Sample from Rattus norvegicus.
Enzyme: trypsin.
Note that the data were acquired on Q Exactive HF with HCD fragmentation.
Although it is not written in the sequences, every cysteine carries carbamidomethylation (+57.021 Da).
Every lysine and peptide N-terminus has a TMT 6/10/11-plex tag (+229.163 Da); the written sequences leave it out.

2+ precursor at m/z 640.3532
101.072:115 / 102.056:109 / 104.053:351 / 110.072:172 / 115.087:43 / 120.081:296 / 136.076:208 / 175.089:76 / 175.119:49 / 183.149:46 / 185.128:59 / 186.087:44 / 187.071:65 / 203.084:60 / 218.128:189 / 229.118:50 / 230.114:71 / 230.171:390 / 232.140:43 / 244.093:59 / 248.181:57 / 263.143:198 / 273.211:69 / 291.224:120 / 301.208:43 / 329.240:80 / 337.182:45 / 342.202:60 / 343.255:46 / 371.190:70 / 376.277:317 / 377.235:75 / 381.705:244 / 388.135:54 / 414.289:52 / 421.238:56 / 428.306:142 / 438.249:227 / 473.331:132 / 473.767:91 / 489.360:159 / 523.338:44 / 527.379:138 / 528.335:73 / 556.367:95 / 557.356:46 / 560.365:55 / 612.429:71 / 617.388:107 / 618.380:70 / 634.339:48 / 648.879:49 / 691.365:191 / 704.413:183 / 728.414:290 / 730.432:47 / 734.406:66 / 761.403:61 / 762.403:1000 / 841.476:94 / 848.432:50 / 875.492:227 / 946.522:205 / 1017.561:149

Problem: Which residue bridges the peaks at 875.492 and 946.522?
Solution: The two peaks differ by 71.030; this matches alanine (A), residue mass 71.037.

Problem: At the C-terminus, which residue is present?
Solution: L/I, leucine or isoleucine.

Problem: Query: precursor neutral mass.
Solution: 1278.692 Da, from (m/z − 1.00728) × 2.

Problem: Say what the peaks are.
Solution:
m/z 263.143: y2
m/z 301.208: b1
m/z 634.339: b4
m/z 691.365: b5
m/z 762.403: b6
m/z 875.492: b7
m/z 946.522: b8
m/z 1017.561: b9
m/z 273.211: a1
m/z 734.406: a6
m/z 230.114: int. TGA
m/z 104.053: imm M
m/z 230.171: tag ion

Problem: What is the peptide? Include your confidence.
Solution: AMTTGAIAAML
Estimated confidence: almost certain

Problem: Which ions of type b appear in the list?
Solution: b1, b4, b5, b6, b7, b8 and b9.

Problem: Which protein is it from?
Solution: Proteasome subunit beta type-1 (Psmb1, P18421), residues 109 to 119.

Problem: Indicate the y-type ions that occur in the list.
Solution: y2.

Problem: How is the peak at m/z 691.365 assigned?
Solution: m/z 691.365: b5, the first 5 residues (AMTTG), charge 1+.